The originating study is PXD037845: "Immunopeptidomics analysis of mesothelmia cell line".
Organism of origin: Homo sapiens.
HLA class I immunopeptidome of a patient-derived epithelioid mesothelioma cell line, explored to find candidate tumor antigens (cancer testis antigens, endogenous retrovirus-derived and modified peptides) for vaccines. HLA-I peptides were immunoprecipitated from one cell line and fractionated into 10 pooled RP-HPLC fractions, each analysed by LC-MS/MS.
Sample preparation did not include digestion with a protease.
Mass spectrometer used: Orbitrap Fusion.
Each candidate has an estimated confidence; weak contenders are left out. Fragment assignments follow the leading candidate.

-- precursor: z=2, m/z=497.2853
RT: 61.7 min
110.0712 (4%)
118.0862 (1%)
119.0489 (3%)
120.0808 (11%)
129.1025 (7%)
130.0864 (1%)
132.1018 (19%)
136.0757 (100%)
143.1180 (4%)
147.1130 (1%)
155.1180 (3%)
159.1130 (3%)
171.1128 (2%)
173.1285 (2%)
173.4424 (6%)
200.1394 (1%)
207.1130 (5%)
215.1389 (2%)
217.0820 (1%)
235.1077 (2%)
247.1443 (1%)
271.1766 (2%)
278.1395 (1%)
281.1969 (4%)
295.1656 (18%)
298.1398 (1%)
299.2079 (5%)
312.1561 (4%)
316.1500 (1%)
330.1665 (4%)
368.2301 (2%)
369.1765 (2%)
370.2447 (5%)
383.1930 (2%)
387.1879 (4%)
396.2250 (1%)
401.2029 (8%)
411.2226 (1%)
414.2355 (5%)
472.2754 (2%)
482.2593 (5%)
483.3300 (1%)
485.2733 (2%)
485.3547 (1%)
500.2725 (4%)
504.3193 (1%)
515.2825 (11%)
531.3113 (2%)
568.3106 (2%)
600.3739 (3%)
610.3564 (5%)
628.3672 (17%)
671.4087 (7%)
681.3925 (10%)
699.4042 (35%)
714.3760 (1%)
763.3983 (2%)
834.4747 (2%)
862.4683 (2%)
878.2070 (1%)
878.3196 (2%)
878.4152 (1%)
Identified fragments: 132.1018 -> y1 +L, 295.1656 -> y2 +Y, 200.1394 -> b2 +KA, 299.2079 -> b3 +V, 414.2355 -> b4 +D, 515.2825 -> b5 +T, 628.3672 -> b6 +L, 699.4042 -> b7 +A, 862.4683 -> b8 +Y, 281.1969 -> b3-H2O, 396.2250 -> b4-H2O, 610.3564 -> b6-H2O, 681.3925 -> b7-H2O, 600.3739 -> a6, 671.4087 -> a7, 834.4747 -> a8, 143.1180 -> int. AV-CO, 171.1128 -> int. AV, 207.1130 -> int. AY-CO, 215.1389 -> int. TL, 217.0820 -> int. DT, 235.1077 -> int. AY, 298.1398 -> int. VDT-H2O, 312.1561 -> int. DTL-H2O, 316.1500 -> int. VDT, 330.1665 -> int. DTL, 387.1879 -> int. AVDT, 401.2029 -> int. DTLA, 136.0757 -> imm. Y
Sequence: KAVDTLAYL (confidence 0.99)
Modifications: none
Chemical formula: C46H76N10O14
Mass error: +1.8 ppm
Intensity explained: 77%
Bonds covered: 7 of 8
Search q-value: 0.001
Protein: ATPase WRNIP1 (WRNIP1, Q96S55)
Taxon: Homo sapiens
Residues the ladder does not order: K1-A2